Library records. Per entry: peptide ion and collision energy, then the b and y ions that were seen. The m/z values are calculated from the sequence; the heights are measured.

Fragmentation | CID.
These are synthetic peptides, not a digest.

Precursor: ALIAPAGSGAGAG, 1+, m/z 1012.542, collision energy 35
```
476.210 = 4% (y7)
537.340 = 2% (b6)
594.361 = 3% (b7)
644.300 = 100% (y9)
681.393 = 9% (b8)
715.337 = 47% (y10)
738.414 = 7% (b9)
809.452 = 34% (b10)
828.421 = 10% (y11)
866.473 = 16% (b11)
937.510 = 71% (b12)
```

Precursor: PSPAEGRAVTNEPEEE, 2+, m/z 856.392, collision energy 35
```
277.103 = 2% (y2)
353.182 = 1% (b4)
406.146 = 1% (y3)
482.225 = 7% (b5)
483.754 = 2% (b10 2+)
503.198 = 77% (y4)
539.246 = 1% (b6)
540.775 = 3% (b11 2+)
605.297 = 4% (b12 2+)
632.241 = 11% (y5)
653.823 = 6% (b13 2+)
680.305 = 2% (y12 2+)
695.347 = 8% (b7)
715.823 = 1% (y13 2+)
718.344 = 22% (b14 2+)
746.284 = 7% (y6)
764.350 = 100% (y14 2+)
766.384 = 11% (b8)
782.866 = 70% (b15 2+)
807.866 = 6% (y15 2+)
847.332 = 17% (y7)
865.453 = 28% (b9)
946.400 = 4% (y8)
966.500 = 9% (b10)
1017.437 = 3% (y9)
1080.543 = 20% (b11)
1173.538 = 2% (y10)
1209.586 = 82% (b12)
1230.560 = 16% (y11)
1359.602 = 4% (y12)
1430.639 = 1% (y13)
1435.681 = 3% (b14)
1527.692 = 6% (y14)
```

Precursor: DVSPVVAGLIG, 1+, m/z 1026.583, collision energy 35
```
529.334 = 1% (y6)
597.324 = 3% (b6)
668.361 = 6% (b7)
725.456 = 8% (y8)
812.488 = 3% (y9)
838.467 = 44% (b9)
951.551 = 100% (b10)
```

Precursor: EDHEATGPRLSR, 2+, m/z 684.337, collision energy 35
```
429.251 = 4% (y8 2+)
511.178 = 2% (b4)
553.765 = 6% (b10 2+)
562.302 = 100% (y10 2+)
619.815 = 10% (y11 2+)
628.389 = 1% (y5)
857.495 = 3% (y8)
1193.555 = 2% (b11)
```

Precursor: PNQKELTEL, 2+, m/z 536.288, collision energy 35
```
212.103 = 15% (b2)
261.145 = 8% (y2)
340.162 = 20% (b3)
355.695 = 2% (b6 2+)
362.192 = 14% (y3)
366.711 = 1% (y6 2+)
406.219 = 6% (b7 2+)
430.740 = 2% (y7 2+)
468.257 = 11% (b4)
470.740 = 100% (b8 2+)
475.276 = 7% (y4)
487.761 = 4% (y8 2+)
597.299 = 12% (b5)
604.319 = 6% (y5)
710.383 = 38% (b6)
732.414 = 20% (y6)
811.431 = 36% (b7)
860.472 = 24% (y7)
940.473 = 10% (b8)
974.515 = 17% (y8)
```

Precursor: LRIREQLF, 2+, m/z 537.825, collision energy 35
```
166.086 = 33% (y1)
270.192 = 43% (b2)
279.170 = 33% (y2)
334.714 = 76% (b5 2+)
383.277 = 10% (b3)
398.743 = 100% (b6 2+)
403.232 = 5% (y6 2+)
407.229 = 57% (y3)
455.285 = 90% (b7 2+)
481.283 = 19% (y7 2+)
668.420 = 19% (b5)
692.373 = 14% (y5)
805.457 = 86% (y6)
909.563 = 10% (b7)
```

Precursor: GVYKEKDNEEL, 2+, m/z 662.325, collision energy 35
```
261.145 = 5% (y2)
289.153 = 1% (b5 2+)
320.160 = 7% (b3)
374.180 = 4% (y6 2+)
448.255 = 5% (b4)
467.735 = 5% (b8 2+)
502.748 = 9% (y8 2+)
504.230 = 23% (y4)
532.256 = 18% (b9 2+)
577.298 = 17% (b5)
584.280 = 75% (y9 2+)
596.778 = 100% (b10 2+)
619.257 = 6% (y5)
705.393 = 9% (b6)
747.352 = 13% (y6)
820.420 = 50% (b7)
876.395 = 47% (y7)
934.463 = 11% (b8)
1004.490 = 18% (y8)
1063.505 = 27% (b9)
1167.553 = 14% (y9)
1192.548 = 2% (b10)
```

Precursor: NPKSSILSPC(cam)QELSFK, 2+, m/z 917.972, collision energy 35
```
294.181 = 1% (y2)
340.198 = 2% (b3)
381.213 = 3% (y3)
414.235 = 2% (b8 2+)
427.230 = 4% (b4)
462.761 = 2% (b9 2+)
494.297 = 3% (y4)
514.262 = 1% (b5)
542.776 = 2% (b10 2+)
606.806 = 2% (b11 2+)
623.340 = 4% (y5)
627.346 = 15% (b6)
661.345 = 2% (y11 2+)
671.327 = 5% (b12 2+)
704.861 = 3% (y12 2+)
727.869 = 4% (b13 2+)
740.430 = 33% (b7)
748.377 = 2% (y13 2+)
751.398 = 5% (y6)
771.385 = 7% (b14 2+)
812.424 = 100% (y14 2+)
827.462 = 26% (b8)
844.919 = 13% (b15 2+)
860.951 = 25% (y15 2+)
911.429 = 1% (y7)
1008.482 = 55% (y8)
1084.546 = 3% (b10)
1095.514 = 85% (y9)
1208.598 = 49% (y10)
1212.604 = 1% (b11)
1321.682 = 11% (y11)
1341.647 = 5% (b12)
1408.714 = 15% (y12)
1454.731 = 7% (b13)
1495.746 = 24% (y13)
1541.763 = 2% (b14)
1623.841 = 2% (y14)
1688.831 = 3% (b15)
```

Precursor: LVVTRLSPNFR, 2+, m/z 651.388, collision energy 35
```
213.160 = 25% (b2)
310.661 = 3% (y5 2+)
312.228 = 7% (b3)
322.187 = 10% (y2)
385.250 = 4% (b7 2+)
413.276 = 8% (b4)
433.777 = 4% (b8 2+)
436.230 = 8% (y3)
445.254 = 11% (y7 2+)
490.798 = 8% (b9 2+)
495.778 = 11% (y8 2+)
533.283 = 57% (y4)
545.312 = 33% (y9 2+)
564.332 = 6% (b10 2+)
569.377 = 43% (b5)
594.846 = 11% (y10 2+)
620.315 = 93% (y5)
682.461 = 15% (b6)
733.399 = 100% (y6)
769.493 = 71% (b7)
866.546 = 3% (b8)
889.500 = 6% (y7)
980.589 = 38% (b9)
990.548 = 12% (y8)
1089.616 = 11% (y9)
1127.657 = 35% (b10)
```

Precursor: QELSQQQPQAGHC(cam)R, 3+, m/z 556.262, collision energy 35
```
258.108 = 4% (b2)
265.119 = 1% (y4 2+)
300.637 = 4% (y5 2+)
335.150 = 4% (y2)
371.193 = 2% (b3)
413.193 = 100% (y7 2+)
458.225 = 2% (b4)
472.209 = 5% (y3)
477.222 = 12% (y8 2+)
529.230 = 14% (y4)
541.251 = 32% (y9 2+)
586.283 = 2% (b5)
600.267 = 12% (y5)
605.281 = 28% (y10 2+)
648.797 = 57% (y11 2+)
705.339 = 40% (y12 2+)
714.342 = 2% (b6)
728.326 = 2% (y6)
746.833 = 1% (b13 2+)
769.860 = 2% (y13 2+)
825.378 = 47% (y7)
842.400 = 2% (b7)
```

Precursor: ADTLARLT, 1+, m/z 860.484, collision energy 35
```
460.288 = 1% (y4)
472.240 = 1% (b5)
573.372 = 2% (y5)
628.341 = 18% (b6)
674.420 = 100% (y6)
741.425 = 25% (b7)
789.446 = 1% (y7)
```

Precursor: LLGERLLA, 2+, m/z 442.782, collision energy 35
```
203.139 = 2% (y2)
227.175 = 28% (b2)
284.197 = 1% (b3)
341.716 = 3% (b6 2+)
386.240 = 4% (y7 2+)
398.258 = 41% (b7 2+)
413.239 = 1% (b4)
472.324 = 3% (y4)
569.341 = 4% (b5)
601.367 = 2% (y5)
658.388 = 100% (y6)
682.425 = 10% (b6)
771.472 = 5% (y7)
795.509 = 4% (b7)
```